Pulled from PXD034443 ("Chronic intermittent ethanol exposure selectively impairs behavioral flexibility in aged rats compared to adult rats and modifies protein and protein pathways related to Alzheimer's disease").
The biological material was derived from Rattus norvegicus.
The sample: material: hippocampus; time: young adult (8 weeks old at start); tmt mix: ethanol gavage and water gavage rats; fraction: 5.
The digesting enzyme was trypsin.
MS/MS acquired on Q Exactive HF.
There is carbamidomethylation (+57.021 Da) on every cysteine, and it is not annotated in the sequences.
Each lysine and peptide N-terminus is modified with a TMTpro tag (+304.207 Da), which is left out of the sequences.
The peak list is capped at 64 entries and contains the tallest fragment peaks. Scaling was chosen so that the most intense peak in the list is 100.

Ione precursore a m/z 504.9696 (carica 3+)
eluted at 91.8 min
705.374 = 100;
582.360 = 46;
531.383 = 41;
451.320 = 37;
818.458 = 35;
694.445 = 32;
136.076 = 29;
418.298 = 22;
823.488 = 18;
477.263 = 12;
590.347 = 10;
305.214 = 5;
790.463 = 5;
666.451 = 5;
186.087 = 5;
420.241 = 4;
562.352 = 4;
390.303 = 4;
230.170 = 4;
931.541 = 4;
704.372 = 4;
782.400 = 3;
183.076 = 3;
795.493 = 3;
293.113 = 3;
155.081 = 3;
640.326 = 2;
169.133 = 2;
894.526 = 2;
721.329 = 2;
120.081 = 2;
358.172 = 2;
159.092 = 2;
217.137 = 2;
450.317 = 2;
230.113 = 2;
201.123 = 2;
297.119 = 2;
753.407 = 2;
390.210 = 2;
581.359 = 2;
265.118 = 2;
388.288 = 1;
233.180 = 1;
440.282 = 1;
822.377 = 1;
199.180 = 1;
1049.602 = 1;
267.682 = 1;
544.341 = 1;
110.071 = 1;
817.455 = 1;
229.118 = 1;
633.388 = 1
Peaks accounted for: 451.320 -> y1+ | 582.360 -> y2+ | 440.282 -> y5++ | 705.374 -> b4+ | 818.458 -> b5+ | 931.541 -> b6+ | 790.463 -> a5+ | 305.214 -> tag ion
Proposed peptide: EEAALLMK
ID confidence: 95%
Could also be: none
Backbone bonds with an ion: 5 of 7
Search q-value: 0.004
Protein match: Tetratricopeptide repeat and ankyrin repeat containing 1 (Trank1, D3ZSG2)
Protein positions: 1991-1998
Protein's organism: Rattus norvegicus
Measured neutral mass: 1511.887 Da
Order not fixed by the main ion series: E1-A3